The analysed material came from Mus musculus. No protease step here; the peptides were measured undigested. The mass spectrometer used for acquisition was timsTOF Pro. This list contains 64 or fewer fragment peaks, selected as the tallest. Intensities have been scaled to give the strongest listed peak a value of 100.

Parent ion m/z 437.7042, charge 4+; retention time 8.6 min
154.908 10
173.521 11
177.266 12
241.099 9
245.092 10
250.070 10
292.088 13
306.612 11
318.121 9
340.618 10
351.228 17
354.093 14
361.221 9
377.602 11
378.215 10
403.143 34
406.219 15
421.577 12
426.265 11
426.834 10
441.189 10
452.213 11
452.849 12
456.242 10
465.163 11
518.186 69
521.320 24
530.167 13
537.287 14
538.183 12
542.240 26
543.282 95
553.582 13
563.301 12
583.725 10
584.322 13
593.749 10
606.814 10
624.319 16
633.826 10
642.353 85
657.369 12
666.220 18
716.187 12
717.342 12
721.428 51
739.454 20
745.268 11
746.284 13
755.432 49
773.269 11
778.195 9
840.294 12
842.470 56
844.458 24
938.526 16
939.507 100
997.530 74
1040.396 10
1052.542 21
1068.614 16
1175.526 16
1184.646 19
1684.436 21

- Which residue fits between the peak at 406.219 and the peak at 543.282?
  Observed difference: 137.063. Matching residue: histidine (H). Residue mass: 137.059.

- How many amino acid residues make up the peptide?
  Length: 15 residues.

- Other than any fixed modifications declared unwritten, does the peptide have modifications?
  No modification to report.

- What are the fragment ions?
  [(378.22, "y6^2"), (406.22, "y3"), (518.19, "b4-18"), (543.28, "y4"), (606.81, "y11^2"), (642.35, "y5"), (755.43, "y6"), (842.47, "y7"), (939.51, "y8")]

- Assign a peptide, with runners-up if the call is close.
  1. QEYDESGPSIVHRKC: 99%

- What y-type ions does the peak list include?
  y3, y4, y5, y6, y7, y8 and y11.

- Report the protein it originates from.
  Actin, cytoplasmic 2 (Actg1, P63260), residues 360 to 374 (shared; other genes: 1).